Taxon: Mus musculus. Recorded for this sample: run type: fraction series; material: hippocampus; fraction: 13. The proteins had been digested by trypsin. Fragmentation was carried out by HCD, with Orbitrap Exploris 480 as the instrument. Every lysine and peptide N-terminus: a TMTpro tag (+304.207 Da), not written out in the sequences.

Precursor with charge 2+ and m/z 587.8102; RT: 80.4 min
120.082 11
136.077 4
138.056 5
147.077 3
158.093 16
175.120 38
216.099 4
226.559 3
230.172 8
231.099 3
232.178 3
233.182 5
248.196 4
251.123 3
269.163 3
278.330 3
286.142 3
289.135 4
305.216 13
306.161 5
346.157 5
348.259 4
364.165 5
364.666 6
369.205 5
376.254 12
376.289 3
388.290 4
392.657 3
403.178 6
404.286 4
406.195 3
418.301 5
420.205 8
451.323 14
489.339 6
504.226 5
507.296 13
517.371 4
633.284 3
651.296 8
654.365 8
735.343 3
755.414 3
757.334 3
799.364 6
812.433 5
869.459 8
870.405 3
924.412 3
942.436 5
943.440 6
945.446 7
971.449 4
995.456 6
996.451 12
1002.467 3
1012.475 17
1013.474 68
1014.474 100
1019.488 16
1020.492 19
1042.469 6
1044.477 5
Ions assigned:
175.120 y1 +R
306.161 y2 +M
420.205 y4 +GG
799.364 y7 +MFT
376.254 b1 +A
507.296 b2 +M
654.365 b3 +F
755.414 b4 +T
812.433 b5 +G
869.459 b6 +G
158.093 y1-17
289.135 y2-17
346.157 y3-17
403.178 y4-17
504.226 y5-17
651.296 y6-17
348.259 a1
216.099 TGG internal
120.082 imm. F
305.216 intact tag
Top candidate: AMFTGGMR
Conf.: 99%
Mods: only the fixed ones; Elemental formula: C44[13C]7H84N12[15N]2O13S2; Calculated mass: 1173.5959 Da; Precursor error: +8.4 ppm; Explained intensity: 31%; Bond coverage: 7 of 7; Protein match: Kelch-like protein 26 (Klhl26, Q8BGY4); Location: 81-88; Organism: Mus musculus; Measured neutral mass: 1173.606 Da; Residues the ladder does not order: none